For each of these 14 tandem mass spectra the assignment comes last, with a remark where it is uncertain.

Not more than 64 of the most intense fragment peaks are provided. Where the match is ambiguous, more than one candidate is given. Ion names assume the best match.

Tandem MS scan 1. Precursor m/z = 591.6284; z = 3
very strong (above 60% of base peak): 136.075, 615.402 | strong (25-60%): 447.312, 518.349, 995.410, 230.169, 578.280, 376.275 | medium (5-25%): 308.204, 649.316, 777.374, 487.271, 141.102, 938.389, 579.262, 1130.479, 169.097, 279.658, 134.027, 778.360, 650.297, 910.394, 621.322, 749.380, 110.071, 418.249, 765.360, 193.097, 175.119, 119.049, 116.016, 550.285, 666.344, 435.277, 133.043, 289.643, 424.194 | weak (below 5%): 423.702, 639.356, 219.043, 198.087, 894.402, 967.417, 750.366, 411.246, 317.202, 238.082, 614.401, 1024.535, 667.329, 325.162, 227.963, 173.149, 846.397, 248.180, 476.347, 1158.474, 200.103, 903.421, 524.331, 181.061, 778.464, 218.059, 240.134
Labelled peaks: y1 +K[TMT6plex] = 376.28, y2 +A = 447.31, y3 +A = 518.35, y4 +P = 615.40, y4^2 = 308.20, y5 +Y = 778.46, b1 +[TMT6plex]-S = 317.20, b2 +T = 418.25, b3 +C[Carbamidomethyl] = 578.28, b4 +A = 649.32, b5 +Q[Deamidated] = 778.36, b6 +C[Carbamidomethyl] = 938.39, b7 +G = 995.41, b8 +Y = 1158.47, a3 = 550.29, a4 = 621.32, a5 = 750.37, a6 = 910.39, a7 = 967.42, a8 = 1130.48, internal PA-CO = 141.10, internal PA = 169.10, internal C[Carbamidomethyl]G = 218.06, internal PAA = 240.13, imm C(cam) = 133.04, imm Y = 136.08, cleaved tag = 230.17
ID: [TMT6plex]-STC[Carbamidomethyl]AQ[Deamidated]C[Carbamidomethyl]GYPAAK[TMT6plex] (0.99)
Modifications: a TMT 6/10/11-plex tag on the N-terminus, carbamidomethylation on C3, deamidation on Q5, carbamidomethylation on C6 and a TMT 6/10/11-plex tag on K12 | Elemental formula: C69[13C]8H123N17[15N]2O24S2 | Calculated monoisotopic mass: 1771.8639 Da | Protein: Large ribosomal subunit protein eL37A (RpL37-1, Q9VXX8)

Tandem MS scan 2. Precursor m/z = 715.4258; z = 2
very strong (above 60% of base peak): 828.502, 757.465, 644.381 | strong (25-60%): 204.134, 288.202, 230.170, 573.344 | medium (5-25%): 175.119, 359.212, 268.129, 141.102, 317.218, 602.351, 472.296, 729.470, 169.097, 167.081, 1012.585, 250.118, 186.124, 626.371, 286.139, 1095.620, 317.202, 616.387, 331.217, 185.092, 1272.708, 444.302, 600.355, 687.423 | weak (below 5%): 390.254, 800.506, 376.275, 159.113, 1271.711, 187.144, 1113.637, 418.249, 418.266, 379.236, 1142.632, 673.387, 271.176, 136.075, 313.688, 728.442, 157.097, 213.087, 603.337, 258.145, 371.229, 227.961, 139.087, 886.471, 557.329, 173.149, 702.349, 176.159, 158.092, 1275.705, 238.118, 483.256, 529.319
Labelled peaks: y1 +R = 175.12, y2 +I = 288.20, b1 +[TMT6plex]-S = 317.20, b2 +T = 418.25, b6 = 828.50, y1-NH3 = 158.09, y2-NH3 = 271.18, y4-NH3 = 483.26, a2 = 390.25, a6 = 800.51, internal TPS-H2O = 268.13, internal TPS = 286.14, cleaved tag = 230.17
ID: [TMT6plex]-STPSIITPDIR as its M+1 isotope (0.65); else none of these (0.35)

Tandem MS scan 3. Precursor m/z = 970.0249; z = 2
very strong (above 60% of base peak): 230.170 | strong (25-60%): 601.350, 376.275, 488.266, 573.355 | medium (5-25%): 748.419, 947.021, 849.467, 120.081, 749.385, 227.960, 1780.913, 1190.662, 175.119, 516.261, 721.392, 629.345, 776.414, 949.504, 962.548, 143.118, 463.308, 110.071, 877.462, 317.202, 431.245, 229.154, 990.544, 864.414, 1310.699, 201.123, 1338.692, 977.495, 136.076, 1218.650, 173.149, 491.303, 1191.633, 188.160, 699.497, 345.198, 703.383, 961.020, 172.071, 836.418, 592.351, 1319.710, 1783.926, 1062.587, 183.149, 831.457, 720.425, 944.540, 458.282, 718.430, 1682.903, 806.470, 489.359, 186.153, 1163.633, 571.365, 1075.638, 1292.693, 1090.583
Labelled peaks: y1 +K[TMT6plex] = 376.28, y2 +S[Formyl] = 491.30, y4 +EE = 749.39, y5 +D = 864.41, y6 +L = 977.50, y7 +L = 1090.58, y8 +T = 1191.63, y9 +F = 1338.69, b1 +[TMT6plex]-S = 317.20, b2 +N = 431.25, b3 +G = 488.27, b4 +I = 601.35, b5 +F = 748.42, b6 +T = 849.47, b7 +L = 962.55, b8 +L = 1075.64, b9 +D = 1190.66, b10 +E = 1319.71, b6-H2O = 831.46, b7-H2O = 944.54, a4 = 573.36, a5 = 720.43, prec-H2O^2 = 961.02, imm F = 120.08, cleaved tag = 230.17
ID: [TMT6plex]-SNGIFTLLDEES[Formyl]K[TMT6plex] (0.30); else none of these (0.70)

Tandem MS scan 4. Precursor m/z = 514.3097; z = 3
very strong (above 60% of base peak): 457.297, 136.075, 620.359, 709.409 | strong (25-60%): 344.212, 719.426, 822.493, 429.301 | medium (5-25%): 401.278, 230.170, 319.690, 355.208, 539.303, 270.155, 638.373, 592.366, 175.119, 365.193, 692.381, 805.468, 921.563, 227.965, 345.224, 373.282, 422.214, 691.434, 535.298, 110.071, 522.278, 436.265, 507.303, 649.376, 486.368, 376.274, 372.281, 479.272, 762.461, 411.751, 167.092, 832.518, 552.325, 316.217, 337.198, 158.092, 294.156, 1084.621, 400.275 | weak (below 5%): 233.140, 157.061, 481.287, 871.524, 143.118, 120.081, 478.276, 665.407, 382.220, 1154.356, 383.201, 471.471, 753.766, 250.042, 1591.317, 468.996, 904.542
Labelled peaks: y1 +R = 175.12, y3 +GI = 345.22, y4 +H[Carbamidomethyl] = 539.30, y4^2 = 270.16, y5 +V = 638.37, y5^2 = 319.69, y6 +A = 709.41, y6^2 = 355.21, y7 +I = 822.49, y7^2 = 411.75, y8 +V = 921.56, y9 +Y = 1084.62, b1 +[TMT6plex]-N = 344.21, b2 +L = 457.30, b3 +Y = 620.36, b4 +V = 719.43, b5 +I = 832.52, y1-NH3 = 158.09, y4-NH3 = 522.28, y6-NH3 = 692.38, y7-NH3 = 805.47, y8-NH3 = 904.54, a1 = 316.22, a2 = 429.30, a3 = 592.37, a4 = 691.43, internal VH[Carbamidomethyl] = 294.16, internal AVH[Carbamidomethyl] = 365.19, internal AVH[Carbamidomethyl]G = 422.21, internal IAVH[Carbamidomethyl] = 478.28, imm H = 110.07, imm Y = 136.08, cleaved tag = 230.17
ID: [TMT6plex]-NLYVIAVH[Carbamidomethyl]GIR (0.75); else none of these (0.25)

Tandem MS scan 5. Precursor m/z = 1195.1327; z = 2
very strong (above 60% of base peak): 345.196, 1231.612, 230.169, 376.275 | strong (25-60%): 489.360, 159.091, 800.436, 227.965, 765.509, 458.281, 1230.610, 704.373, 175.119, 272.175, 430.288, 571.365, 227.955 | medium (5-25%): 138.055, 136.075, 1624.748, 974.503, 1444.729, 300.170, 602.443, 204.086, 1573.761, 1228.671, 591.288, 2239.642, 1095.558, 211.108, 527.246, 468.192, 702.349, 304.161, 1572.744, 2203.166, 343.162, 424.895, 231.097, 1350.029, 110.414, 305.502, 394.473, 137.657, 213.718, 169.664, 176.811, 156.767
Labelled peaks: y1 +K[TMT6plex] = 376.28, y2 +I = 489.36, y3 +I = 602.44, y4 +Y = 765.51, y8 = 1228.67, b1 +[TMT6plex]-D = 345.20, b2 +I = 458.28, b3 +L = 571.37, b5 +ND = 800.44, b7 +SS = 974.50, a2 = 430.29, internal LND = 343.16, imm Y = 136.08, imm W = 159.09, cleaved tag = 230.17
ID: [TMT6plex]-DILNDSSWNAYDYIIK[TMT6plex] as its M+1 isotope (0.98)
Modifications: a TMT 6/10/11-plex tag on the N-terminus and a TMT 6/10/11-plex tag on K16 | Elemental formula: C104[13C]8H168N22[15N]2O33 | Calculated monoisotopic mass: 2387.2415 Da | Protein: Bent, isoform F (bt, D1YSG0)

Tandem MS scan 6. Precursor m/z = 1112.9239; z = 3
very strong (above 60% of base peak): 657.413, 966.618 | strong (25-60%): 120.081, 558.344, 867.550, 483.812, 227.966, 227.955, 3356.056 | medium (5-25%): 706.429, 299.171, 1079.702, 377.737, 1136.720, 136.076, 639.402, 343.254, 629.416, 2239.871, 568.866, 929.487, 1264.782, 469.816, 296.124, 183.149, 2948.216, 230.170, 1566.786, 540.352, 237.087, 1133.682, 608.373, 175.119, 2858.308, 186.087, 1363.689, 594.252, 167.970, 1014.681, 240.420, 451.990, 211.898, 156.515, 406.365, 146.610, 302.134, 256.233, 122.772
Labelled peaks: y2 +NY = 296.12, b1 +[TMT6plex]-I = 343.25, b3 +QS = 558.34, b4 +V = 657.41, b6 +PL = 867.55, b7 +V = 966.62, b8 +I = 1079.70, b9 +G = 1136.72, b10 +Q = 1264.78, b4-H2O = 639.40, a4 = 629.42, internal GQ = 186.09, internal IGQ = 299.17, internal PLVIGQ = 608.37, imm F = 120.08, imm Y = 136.08, cleaved tag = 230.17
ID: [TMT6plex]-IQSVPLVIGQFLEAVDQNTGIVGSTTGSNY (0.90)
Modifications: a TMT 6/10/11-plex tag on the N-terminus | Elemental formula: C145[13C]4H239N36[15N]O49 | Calculated monoisotopic mass: 3335.7452 Da

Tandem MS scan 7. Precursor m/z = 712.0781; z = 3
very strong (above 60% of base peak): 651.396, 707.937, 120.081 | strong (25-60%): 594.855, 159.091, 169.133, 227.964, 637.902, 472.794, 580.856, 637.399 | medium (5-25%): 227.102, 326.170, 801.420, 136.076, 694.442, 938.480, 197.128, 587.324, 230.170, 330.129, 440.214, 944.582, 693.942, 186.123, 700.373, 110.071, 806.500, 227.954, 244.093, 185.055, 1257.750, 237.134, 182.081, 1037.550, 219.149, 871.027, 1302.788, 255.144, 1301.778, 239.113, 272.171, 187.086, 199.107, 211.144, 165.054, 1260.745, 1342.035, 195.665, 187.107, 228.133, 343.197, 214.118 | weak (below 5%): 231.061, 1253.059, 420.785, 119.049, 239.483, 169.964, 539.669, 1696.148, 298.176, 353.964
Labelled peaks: y1 +Y = 182.08, b3 +[TMT6plex]-ELD = 587.32, b4 +K[TMT6plex] = 944.58, b4^2 = 472.79, b6^2 +PF = 594.86, b7 +L = 1301.78, b7^2 = 651.40, b8^2 +L = 707.94, internal PVE = 326.17, internal PVEN = 440.21, imm F = 120.08, imm Y = 136.08, cleaved tag = 230.17, b7 isotope = 1302.79
ID: [TMT6plex]-ELDK[TMT6plex]PFLLPVENVY (0.80); else none of these (0.20)

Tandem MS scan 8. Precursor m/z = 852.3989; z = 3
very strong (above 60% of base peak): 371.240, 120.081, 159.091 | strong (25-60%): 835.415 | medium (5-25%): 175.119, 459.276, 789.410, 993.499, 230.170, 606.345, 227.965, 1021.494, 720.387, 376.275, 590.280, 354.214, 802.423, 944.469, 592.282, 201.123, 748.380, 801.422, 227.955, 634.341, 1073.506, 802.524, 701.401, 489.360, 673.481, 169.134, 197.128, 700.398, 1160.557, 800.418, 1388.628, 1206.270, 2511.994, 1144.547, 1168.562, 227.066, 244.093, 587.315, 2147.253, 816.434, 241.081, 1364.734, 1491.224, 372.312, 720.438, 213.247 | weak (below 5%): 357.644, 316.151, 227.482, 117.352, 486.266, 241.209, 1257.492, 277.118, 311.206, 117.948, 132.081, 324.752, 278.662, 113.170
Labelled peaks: y1 +R = 175.12, y3 +PV = 371.24, y4 +D = 486.27, y5 +T = 587.32, y6 +L = 700.40, y8 +ED = 944.47, y9 +E = 1073.51, y10 +A = 1144.55, b3 +[TMT6plex]-ASA = 459.28, b4 +F = 606.35, b5 +N = 720.39, b6 +S[Formyl] = 835.42, b7 +W = 1021.49, b8 +F = 1168.56, y3-NH3 = 354.21, a7 = 993.50, internal PV-CO = 169.13, internal PV = 197.13, internal EN = 244.09, internal FE = 277.12, imm F = 120.08, imm W = 159.09, cleaved tag = 230.17
ID: [TMT6plex]-ASAFNS[Formyl]WFENAEEDLTDPVR (0.90)
Modifications: a TMT 6/10/11-plex tag on the N-terminus and formylation on S6 | Elemental formula: C110[13C]4H164N27[15N]O39 | Calculated monoisotopic mass: 2554.1815 Da | Protein: Spectrin alpha chain (alpha-Spec, P13395)

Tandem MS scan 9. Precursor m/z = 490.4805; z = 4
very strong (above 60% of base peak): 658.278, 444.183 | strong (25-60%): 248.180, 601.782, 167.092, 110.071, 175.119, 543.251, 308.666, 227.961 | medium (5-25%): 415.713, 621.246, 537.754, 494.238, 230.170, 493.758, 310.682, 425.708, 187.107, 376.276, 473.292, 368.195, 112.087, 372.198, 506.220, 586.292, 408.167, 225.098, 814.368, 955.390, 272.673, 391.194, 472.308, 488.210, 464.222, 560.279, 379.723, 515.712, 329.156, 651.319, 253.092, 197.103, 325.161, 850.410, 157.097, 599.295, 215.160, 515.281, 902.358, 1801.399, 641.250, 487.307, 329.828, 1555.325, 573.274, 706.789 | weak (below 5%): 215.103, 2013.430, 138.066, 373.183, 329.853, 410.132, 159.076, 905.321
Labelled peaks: y1 +R = 175.12, y3 +SE = 391.19, y4 +D = 506.22, y5 +D = 621.25, y6^2 +H[Carbamidomethyl] = 408.17, y7 +S = 902.36, y9^2 +GA = 515.71, b3^2 +[TMT6plex]-RDD = 308.67, b5^2 +VD = 415.71, b7^2 +VG = 493.76, y3-H2O = 373.18, y4-H2O = 488.21, y8-H2O = 955.39, b3-NH3 = 599.30, imm H = 110.07, imm R-NH3 = 112.09, cleaved tag = 230.17
ID: [TMT6plex]-RDDVDVGASH[Carbamidomethyl]DDSER (0.75); else none of these (0.25)

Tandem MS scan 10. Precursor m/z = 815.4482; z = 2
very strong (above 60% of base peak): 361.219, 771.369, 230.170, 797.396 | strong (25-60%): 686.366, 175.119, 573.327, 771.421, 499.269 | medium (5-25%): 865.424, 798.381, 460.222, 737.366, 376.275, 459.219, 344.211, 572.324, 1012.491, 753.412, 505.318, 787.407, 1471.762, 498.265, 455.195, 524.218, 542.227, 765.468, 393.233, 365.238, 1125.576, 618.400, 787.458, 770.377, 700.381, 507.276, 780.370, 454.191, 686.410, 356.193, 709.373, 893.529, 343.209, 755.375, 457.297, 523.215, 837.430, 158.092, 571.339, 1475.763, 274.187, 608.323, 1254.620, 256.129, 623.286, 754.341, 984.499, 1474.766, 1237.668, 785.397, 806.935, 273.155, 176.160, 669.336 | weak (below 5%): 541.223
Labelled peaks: y1 +K[TMT6plex] = 376.28, y2 +E = 505.32, y3 +I = 618.40, y4 +F = 765.47, y5 +Q = 893.53, y8 +NTE = 1237.67, b1 +[TMT6plex]-Y = 393.23, b2 +N = 507.28, b3 +T = 608.32, b4 +E = 737.37, b5 +Q = 865.42, b6 +F = 1012.49, b7 +I = 1125.58, b8 +E = 1254.62, a1 = 365.24, a4 = 709.37, a5 = 837.43, a6 = 984.50, prec-NH3^2 = 806.94, cleaved tag = 230.17
ID: [TMT6plex]-YNTEQFIEK[TMT6plex] (0.99)
Modifications: a TMT 6/10/11-plex tag on the N-terminus and a TMT 6/10/11-plex tag on K9 | Elemental formula: C69[13C]8H118N14[15N]2O22 | Calculated monoisotopic mass: 1628.8816 Da | Protein: Myosin heavy chain 95F (jar, Q01989)

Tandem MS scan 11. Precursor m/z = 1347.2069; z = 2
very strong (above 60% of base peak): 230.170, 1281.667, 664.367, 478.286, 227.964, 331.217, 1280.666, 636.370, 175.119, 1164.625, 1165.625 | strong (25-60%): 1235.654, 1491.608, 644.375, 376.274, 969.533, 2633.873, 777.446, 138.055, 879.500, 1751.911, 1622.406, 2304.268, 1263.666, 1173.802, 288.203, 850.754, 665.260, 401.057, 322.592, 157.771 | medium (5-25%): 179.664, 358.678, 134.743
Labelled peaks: y1 +R = 175.12, y2 +I = 288.20, y5 +NIE = 644.38, y8 +PVE = 969.53, b1 +[TMT6plex]-T = 331.22, b2 +F = 478.29, b3 +W = 664.37, b4 +L = 777.45, b8 = 1164.63, b9 +A = 1235.65, y11-CH4SO = 1280.67, a3 = 636.37, cleaved tag = 230.17, b8 isotope = 1165.63, y11-CH4SO isotope = 1281.67
ID: [TMT6plex]-TFWLTTNAAIPM[Oxidation]MPVENIEIR as its M+1 isotope (0.70); else [TMT6plex]-TFWLTTNAAIPMM[Oxidation]PVENIEIR as its M+1 isotope (0.25); else [TMT6plex]-TFWLTTNAAIP[Oxidation]MMPVENIEIR as its M+1 isotope (0.05)
The site of the modification is ambiguous.

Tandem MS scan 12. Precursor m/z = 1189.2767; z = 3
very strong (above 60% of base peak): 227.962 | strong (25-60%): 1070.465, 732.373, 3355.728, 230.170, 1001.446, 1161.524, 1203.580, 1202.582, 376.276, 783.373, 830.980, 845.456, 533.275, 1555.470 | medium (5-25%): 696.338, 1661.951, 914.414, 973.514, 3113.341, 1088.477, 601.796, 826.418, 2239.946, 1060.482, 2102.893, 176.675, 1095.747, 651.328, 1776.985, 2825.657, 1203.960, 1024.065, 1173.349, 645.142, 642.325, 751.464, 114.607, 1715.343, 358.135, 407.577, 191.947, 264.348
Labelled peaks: y1 +K[TMT6plex] = 376.28, y11^2 = 830.98, b5 = 732.37, b6 +I = 845.46, b8 +GA = 973.51, b10 +ND = 1202.58, cleaved tag = 230.17, b10 isotope = 1203.58
ID: [TMT6plex]-TNATDIGANDVEMEVDPTAETLADEK[TMT6plex]K[TMT6plex] as its M+1 isotope (0.60); else none of these (0.40)

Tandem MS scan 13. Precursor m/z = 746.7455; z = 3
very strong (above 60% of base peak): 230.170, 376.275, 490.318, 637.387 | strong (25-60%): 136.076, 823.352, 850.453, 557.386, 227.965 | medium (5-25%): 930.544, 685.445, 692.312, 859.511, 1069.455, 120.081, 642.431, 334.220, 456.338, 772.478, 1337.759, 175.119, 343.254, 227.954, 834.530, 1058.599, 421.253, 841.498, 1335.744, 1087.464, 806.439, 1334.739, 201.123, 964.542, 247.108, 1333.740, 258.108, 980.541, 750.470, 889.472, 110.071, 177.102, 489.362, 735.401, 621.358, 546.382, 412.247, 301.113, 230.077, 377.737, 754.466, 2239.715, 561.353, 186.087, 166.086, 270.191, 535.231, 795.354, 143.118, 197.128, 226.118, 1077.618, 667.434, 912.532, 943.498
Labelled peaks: y1 +K[TMT6plex] = 376.28, y2 +N = 490.32, y3 +F = 637.39, y4 +L = 750.47, b1 +[TMT6plex]-L = 343.25, b2 +L = 456.34, b3 +T = 557.39, b4 +Q = 685.45, b5 +S = 772.48, b6 +S = 859.51, b7 +A = 930.54, b8 +Q = 1058.60, b4-H2O = 667.43, b5-H2O = 754.47, b6-H2O = 841.50, b7-H2O = 912.53, internal AND = 301.11, imm F = 120.08, cleaved tag = 230.17
ID: [TMT6plex]-LLTQSSAQEANDLFNK[TMT6plex] as its M+1 isotope (0.98)
Modifications: a TMT 6/10/11-plex tag on the N-terminus and a TMT 6/10/11-plex tag on K16 | Elemental formula: C92[13C]8H163N23[15N]2O32 | Calculated monoisotopic mass: 2236.2105 Da

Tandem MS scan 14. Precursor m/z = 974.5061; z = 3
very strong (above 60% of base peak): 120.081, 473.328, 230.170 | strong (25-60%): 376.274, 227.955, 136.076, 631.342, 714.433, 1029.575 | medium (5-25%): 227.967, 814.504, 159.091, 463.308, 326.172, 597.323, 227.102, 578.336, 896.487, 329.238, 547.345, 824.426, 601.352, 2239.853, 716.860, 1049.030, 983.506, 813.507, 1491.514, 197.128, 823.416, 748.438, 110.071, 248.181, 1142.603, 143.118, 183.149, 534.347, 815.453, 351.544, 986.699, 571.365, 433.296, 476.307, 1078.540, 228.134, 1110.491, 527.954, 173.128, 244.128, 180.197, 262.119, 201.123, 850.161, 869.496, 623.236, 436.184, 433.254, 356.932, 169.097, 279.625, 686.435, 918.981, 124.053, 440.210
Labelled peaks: y1 +K[TMT6plex] = 376.27, y2 +S = 463.31, y3 +D = 578.34, y5 +GL = 748.44, b4 = 601.35, b5 +I = 714.43, b6 +V = 813.51, b8 +SE = 1029.58, a5 = 686.44, imm F = 120.08, imm Y = 136.08, cleaved tag = 230.17, b6 isotope = 814.50
ID: [TMT6plex]-SGLNIVSEFNLDNFTEYGLDSK[TMT6plex] as its M+1 isotope (0.90)
Modifications: a TMT 6/10/11-plex tag on the N-terminus and a TMT 6/10/11-plex tag on K22 | Elemental formula: C125[13C]8H204N28[15N]2O43 | Calculated monoisotopic mass: 2919.4908 Da | Protein: Hpr1 (Hpr1, Q9VNI8)

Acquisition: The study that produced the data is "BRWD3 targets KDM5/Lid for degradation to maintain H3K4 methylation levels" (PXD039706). Sample from Drosophila melanogaster. Sample details: material: embryos; time: 18-24 h after egg laying; extract: anti-HA immunoprecipitation; mixed conditions: BRWD3-HA IP and Oregon-R control IP, 3 replicates each. Protease for the digest: trypsin. Instrument used: Orbitrap Fusion. Fragmentation used: HCD.